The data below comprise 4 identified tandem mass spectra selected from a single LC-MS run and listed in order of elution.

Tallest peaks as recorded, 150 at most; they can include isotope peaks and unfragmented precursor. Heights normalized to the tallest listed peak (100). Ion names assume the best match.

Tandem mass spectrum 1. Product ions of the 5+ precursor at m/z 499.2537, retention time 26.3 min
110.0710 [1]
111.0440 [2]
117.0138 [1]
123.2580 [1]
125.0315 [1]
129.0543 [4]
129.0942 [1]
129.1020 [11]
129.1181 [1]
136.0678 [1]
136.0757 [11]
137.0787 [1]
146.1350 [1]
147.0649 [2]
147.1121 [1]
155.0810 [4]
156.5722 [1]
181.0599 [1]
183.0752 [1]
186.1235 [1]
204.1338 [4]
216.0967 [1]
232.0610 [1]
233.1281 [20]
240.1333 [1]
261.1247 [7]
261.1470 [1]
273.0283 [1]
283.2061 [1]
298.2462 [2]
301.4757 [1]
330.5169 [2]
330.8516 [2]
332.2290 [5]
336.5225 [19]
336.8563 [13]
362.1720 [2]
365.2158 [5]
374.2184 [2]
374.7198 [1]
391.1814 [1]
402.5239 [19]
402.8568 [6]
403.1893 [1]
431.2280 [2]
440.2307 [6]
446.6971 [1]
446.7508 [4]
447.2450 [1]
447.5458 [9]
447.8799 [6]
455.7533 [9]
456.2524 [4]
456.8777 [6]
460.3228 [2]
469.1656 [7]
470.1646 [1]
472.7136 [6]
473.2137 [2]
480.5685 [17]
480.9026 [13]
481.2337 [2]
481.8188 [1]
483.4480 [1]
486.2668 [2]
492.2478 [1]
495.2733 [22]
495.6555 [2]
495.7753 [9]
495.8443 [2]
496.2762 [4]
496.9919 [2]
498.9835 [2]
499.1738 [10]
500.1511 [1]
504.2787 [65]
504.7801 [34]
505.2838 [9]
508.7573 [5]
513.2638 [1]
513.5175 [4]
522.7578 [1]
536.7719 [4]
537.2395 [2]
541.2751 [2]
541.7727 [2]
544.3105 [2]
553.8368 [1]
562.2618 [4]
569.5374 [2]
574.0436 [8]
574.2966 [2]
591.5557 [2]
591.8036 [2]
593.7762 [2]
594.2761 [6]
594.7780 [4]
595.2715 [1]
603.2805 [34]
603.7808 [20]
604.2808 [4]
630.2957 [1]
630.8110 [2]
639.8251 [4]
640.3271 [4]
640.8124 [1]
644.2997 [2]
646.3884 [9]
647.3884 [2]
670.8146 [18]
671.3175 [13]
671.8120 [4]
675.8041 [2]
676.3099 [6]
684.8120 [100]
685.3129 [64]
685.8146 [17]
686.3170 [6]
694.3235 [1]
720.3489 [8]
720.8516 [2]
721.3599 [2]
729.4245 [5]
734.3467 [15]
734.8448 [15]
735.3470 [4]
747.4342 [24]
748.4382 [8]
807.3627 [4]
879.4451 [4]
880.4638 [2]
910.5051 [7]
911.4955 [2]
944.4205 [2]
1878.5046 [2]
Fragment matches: y1 147.1121, y2 204.1338, y3 332.2290, y4 460.3228, y6 646.3884, y7 747.4342, y7^2 374.2184, y8 910.5051, y8^2 455.7533, y9^2 504.2787, y9^3 336.5225, y1-H2O 129.1020, y2-H2O 186.1235, y7-H2O 729.4245, y7-H2O^2 365.2158, y8-H2O^2 446.7508, y9-H2O^2 495.2733, b2-H2O 183.0752, b5-H2O 562.2618, b10-H2O^2 603.2805, b11-H2O^2 684.8120, b12-H2O^2 734.3467, precursor-H2O^5 495.6555, precursor-NH3^5 495.8443, int PY-CO 233.1281, int PY 261.1247, int PYT 362.1720, immonium H 110.0710, immonium Y 136.0757, immonium Y+i 137.0787, y9^3+i 336.8563, y7^2+i 374.7198, y8^2+i 456.2524, y9-H2O^2+i 495.7753, y9-H2O^2+2i 496.2762, y9^2+i 504.7801, y9^2+2i 505.2838, b10-H2O^2+i 603.7808, b10-H2O^2+2i 604.2808, y6+i 647.3884, b11-H2O^2+i 685.3129, b11-H2O^2+2i 685.8146, b11-H2O^2+3i 686.3170, b12-H2O^2+i 734.8448, b12-H2O^2+2i 735.3470, y7+i 748.4382
Proposed sequence: EALEHKDREDYVPYTGEKKGK - high, 90%
Molecular formula: C109H170N30O37 | From protein: Tropomodulin-3 (TMOD3, Q9NYL9) | Organism: Homo sapiens | Order not shown by the fragments: E1-V12, G16-E17

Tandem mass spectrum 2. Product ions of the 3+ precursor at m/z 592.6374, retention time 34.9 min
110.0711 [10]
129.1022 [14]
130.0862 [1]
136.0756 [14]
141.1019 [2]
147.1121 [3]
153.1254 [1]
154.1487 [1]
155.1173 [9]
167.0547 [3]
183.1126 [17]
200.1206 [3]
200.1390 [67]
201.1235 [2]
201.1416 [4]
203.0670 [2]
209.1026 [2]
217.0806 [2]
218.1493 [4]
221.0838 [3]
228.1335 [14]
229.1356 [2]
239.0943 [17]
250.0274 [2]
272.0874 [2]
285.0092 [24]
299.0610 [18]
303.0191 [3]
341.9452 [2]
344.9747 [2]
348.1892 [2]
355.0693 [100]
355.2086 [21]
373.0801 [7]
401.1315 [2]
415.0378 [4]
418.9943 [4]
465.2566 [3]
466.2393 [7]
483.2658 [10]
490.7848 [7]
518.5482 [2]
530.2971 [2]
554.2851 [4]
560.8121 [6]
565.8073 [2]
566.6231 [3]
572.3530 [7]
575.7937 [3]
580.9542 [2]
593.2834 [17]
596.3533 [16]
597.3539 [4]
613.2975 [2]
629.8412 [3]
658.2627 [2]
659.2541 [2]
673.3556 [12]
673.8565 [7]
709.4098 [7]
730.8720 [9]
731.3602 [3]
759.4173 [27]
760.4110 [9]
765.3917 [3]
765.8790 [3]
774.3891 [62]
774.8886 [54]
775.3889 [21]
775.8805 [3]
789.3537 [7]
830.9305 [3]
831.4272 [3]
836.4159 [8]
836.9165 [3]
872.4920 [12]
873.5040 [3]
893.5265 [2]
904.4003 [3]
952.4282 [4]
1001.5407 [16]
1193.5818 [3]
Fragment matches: y1 147.1121, y2 218.1493, y3 355.2086, y4 483.2658, y5 596.3533, y6 759.4173, y7 872.4920, y8 1001.5407, y10^2 629.8412, y11^2 673.3556, y12^2 730.8720, y13^2 774.3891, y14^2 830.9305, y14^3 554.2851, b2 228.1335, y1-H2O 129.1022, y1-NH3 130.0862, y4-H2O 465.2566, y4-NH3 466.2393, y13-NH3^2 765.8790, a2 200.1390, int LS-H2O 183.1126, int LS 201.1235, int SD 203.0670, int HA 209.1026, int SE 217.0806, immonium H 110.0711, immonium Y 136.0756, a2+i 201.1416, b2+i 229.1356, y5+i 597.3539, y11^2+i 673.8565, y13^2+i 774.8886, y13^2+2i 775.3889, y14^2+i 831.4272
Proposed sequence: NLSDSEKELYIQHAK as its M+1 isotope - high, 90%
Molecular formula: C77H123N21O27 | From protein: Transcription factor A, mitochondrial (TFAM, Q00059) | Organism: Homo sapiens | Order not shown by the fragments: E6-K7

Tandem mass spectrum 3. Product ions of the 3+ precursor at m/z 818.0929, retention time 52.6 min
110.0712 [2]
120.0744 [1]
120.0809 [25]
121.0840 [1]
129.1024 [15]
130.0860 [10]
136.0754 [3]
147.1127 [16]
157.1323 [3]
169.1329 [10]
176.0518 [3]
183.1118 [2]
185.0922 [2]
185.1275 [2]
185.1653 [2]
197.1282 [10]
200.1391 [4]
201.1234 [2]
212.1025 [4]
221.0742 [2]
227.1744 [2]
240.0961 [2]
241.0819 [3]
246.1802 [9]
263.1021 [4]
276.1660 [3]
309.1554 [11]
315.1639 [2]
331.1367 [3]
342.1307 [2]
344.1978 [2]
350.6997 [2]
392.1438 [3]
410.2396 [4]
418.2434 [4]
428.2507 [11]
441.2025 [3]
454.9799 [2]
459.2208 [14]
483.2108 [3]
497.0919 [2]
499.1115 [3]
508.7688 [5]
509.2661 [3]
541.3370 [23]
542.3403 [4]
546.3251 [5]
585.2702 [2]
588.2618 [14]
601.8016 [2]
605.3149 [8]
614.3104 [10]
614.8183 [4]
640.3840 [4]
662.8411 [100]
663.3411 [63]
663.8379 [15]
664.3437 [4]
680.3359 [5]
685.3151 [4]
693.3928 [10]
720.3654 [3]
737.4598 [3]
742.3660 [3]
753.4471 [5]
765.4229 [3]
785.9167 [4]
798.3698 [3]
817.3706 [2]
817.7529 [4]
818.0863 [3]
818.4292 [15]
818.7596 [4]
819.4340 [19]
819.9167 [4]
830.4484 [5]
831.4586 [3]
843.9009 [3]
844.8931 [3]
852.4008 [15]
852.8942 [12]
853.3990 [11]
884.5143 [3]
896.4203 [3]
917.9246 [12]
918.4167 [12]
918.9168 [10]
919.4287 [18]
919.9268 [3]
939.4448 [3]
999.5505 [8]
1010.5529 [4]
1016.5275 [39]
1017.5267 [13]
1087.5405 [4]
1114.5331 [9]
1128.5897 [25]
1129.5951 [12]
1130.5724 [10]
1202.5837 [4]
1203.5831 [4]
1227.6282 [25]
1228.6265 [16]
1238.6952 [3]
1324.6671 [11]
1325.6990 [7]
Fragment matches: y1 147.1127, y5 605.3149, y9 1016.5275, y9^2 508.7688, y10 1130.5724, y11 1227.6282, y11^2 614.3104, y12 1324.6671, y12^2 662.8411, b3 315.1639, b4 428.2507, b5 541.3370, b7 737.4598, b8 884.5143, b9 999.5505, b10 1128.5897, y1-H2O 129.1024, y1-NH3 130.0860, b4-H2O 410.2396, int PV-CO 169.1329, int SL-H2O 183.1118, int PV 197.1282, int SL 201.1234, int PN 212.1025, int IL 227.1744, int FD 263.1021, int PPN 309.1554, int DEP 342.1307, int PVF 344.1978, int FDE 392.1438, int PVFD 459.2208, int PVFDEP 685.3151, immonium F 120.0809, immonium F+i 121.0840, y9^2+i 509.2661, b5+i 542.3403, y12^2+i 663.3411, y12^2+2i 663.8379, y12^2+3i 664.3437, y9+i 1017.5267, b10+i 1129.5951, y11+i 1228.6265
Proposed sequence: GEKILPVFDEPPNPTNVEESLK - very high, 99%
Molecular formula: C110H174N26O37 | From protein: Tropomodulin-3 (TMOD3, Q9NYL9) | Organism: Homo sapiens | Order not shown by the fragments: G1-K3, P6-V7, P14-V17, E18-L21

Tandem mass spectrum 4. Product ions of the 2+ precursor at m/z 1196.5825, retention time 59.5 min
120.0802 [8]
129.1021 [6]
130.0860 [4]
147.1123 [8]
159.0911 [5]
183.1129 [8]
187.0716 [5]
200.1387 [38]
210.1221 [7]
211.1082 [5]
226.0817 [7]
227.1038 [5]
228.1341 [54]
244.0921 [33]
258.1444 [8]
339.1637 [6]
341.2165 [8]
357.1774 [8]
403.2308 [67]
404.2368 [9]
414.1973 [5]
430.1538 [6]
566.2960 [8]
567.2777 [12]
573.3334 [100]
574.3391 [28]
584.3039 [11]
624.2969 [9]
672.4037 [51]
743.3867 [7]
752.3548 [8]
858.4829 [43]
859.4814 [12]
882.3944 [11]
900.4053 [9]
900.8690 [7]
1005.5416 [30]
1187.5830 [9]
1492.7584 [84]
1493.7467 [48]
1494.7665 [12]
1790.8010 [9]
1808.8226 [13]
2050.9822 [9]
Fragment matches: y1 147.1123, y4 403.2308, y6 573.3334, y7 672.4037, y8 858.4829, y9 1005.5416, y13 1492.7584, y18 2050.9822, b2 228.1341, b3 341.2165, b5 584.3039, y1-H2O 129.1021, y1-NH3 130.0860, y2-NH3 258.1444, b2-H2O 210.1221, b2-NH3 211.1082, b5-H2O 566.2960, b5-NH3 567.2777, b6-NH3 624.2969, b7-H2O 752.3548, b8-NH3 882.3944, a2 200.1387, precursor-NH3^2 1187.5830, int EG 187.0716, int NE-H2O 226.0817, int EP 227.1038, int NE 244.0921, int INE-H2O 339.1637, int INE 357.1774, int INEG 414.1973, int NEGE 430.1538, immonium F 120.0802, immonium W 159.0911, y4+i 404.2368, y6+i 574.3391, y8+i 859.4814
Proposed sequence: QVINEGEEPENFFWVGIGAQK as its M+1 isotope - high, 90%
Molecular formula: C109H159N27O34 | From protein: Protein flightless-1 homolog (FLII, Q13045) | Organism: Homo sapiens | Order not shown by the fragments: Q1-V2, N4-E5, G6-E8, P9-F12, G16-I17, G18-Q20

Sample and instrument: In terms of species, the sample is from Homo sapiens. Protease for the digest: trypsin. Fragmented using HCD.